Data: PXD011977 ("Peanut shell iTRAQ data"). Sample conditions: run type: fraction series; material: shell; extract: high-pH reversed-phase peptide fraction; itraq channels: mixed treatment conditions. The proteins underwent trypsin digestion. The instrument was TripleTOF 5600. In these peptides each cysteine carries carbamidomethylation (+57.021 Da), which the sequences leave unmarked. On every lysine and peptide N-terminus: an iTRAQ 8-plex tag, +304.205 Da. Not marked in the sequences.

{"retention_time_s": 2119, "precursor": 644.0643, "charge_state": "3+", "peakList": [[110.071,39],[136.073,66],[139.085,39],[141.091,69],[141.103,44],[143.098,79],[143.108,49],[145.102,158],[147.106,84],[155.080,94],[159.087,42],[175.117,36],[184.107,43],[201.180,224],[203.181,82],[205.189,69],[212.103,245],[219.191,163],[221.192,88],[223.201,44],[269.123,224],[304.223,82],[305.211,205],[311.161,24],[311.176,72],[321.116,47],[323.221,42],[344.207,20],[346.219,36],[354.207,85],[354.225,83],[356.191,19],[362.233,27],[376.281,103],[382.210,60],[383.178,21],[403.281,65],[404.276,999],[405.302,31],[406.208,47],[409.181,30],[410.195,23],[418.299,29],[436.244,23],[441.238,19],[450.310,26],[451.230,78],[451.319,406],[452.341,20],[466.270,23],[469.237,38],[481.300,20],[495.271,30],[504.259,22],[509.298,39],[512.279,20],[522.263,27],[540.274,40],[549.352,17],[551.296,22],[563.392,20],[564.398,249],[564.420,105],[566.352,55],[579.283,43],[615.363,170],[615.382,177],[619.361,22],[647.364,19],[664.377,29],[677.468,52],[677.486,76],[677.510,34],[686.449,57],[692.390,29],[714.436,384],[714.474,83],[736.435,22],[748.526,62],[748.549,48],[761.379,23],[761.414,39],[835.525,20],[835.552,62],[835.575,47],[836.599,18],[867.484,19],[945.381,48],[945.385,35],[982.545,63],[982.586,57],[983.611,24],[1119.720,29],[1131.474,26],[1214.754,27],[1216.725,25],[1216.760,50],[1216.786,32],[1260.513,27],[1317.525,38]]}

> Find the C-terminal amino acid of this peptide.
Lysine, K.

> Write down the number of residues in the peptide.
Length: 14 residues.

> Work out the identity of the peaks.
int. PGG	212.103
int. PGGG	269.123
cleaved tag	305.211
a1	376.281
int. PGGGL	382.210
b1	404.276
y1	451.319
int. PGGGLS	469.237
int. PNVPGG	522.263
y2	564.398
b3	615.382
y3	677.486
a4	686.449
b4	714.436
y4	748.526
y5	835.552
b8	982.545
y9	1119.720
y10	1216.760

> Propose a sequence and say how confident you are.
VPNVPGGGLSALLK - confident

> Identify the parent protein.
Cupin type-1 domain-containing protein (Ahy_A02g005614, A0A445E7C6), residues 111 to 124; number of other genes with the same peptide: 2.

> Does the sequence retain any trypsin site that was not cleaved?
No.

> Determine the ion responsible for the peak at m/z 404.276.
m/z: 404.276 | Ion: b1 | Description: the first residue (V), charge 1+

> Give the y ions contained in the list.
y1, y2, y3, y4, y5, y9 and y10.